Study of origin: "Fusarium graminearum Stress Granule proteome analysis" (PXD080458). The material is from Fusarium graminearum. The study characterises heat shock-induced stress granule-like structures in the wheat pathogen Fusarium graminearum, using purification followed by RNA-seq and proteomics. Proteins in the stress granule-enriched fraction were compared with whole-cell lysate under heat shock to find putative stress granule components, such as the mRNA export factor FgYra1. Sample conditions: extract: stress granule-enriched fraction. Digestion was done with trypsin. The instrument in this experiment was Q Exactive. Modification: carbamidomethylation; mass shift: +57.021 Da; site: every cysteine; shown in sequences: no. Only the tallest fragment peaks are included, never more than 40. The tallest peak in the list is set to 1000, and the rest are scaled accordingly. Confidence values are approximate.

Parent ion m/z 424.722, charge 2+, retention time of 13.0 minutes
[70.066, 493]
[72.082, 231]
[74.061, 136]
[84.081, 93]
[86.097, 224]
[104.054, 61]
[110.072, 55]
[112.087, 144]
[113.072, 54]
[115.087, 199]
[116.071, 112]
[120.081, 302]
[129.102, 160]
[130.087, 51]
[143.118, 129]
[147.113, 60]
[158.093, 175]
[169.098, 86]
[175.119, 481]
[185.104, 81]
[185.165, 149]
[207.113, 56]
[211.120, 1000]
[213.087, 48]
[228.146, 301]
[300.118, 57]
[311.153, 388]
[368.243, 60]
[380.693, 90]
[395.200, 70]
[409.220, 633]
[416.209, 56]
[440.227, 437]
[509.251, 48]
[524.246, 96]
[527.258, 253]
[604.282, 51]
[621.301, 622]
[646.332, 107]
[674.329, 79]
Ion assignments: 175.12 (y1 +R); 409.22 (y3 +SF); 524.25 (y4 +D); 621.30 (y5 +P); 311.15 (y5^2+); 228.15 (b2 +AR); 440.23 (b4 +PD); 527.26 (b5 +S); 674.33 (b6 +F); 158.09 (y1-NH3); 380.69 (y6-NH3^2+); 211.12 (b2-NH3); 509.25 (b5-H2O); 646.33 (a6); 416.21 (prec-NH3^2+); 213.09 (internal PD); 300.12 (internal PDS); 70.07 (imm(P)); 112.09 (imm(R-NH3)); 120.08 (imm(F))
Suggested sequence: ARPDSFR
Estimated confidence: 99%
Modifications: none | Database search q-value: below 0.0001 | From protein: 3,4-dihydroxy-2-butanone 4-phosphate synthase (FUG_LOCUS693, A0A2H3FLK9) | Residues: 124-130 | Protein's organism: Gibberella zeae | Order taken from the database: A1-R2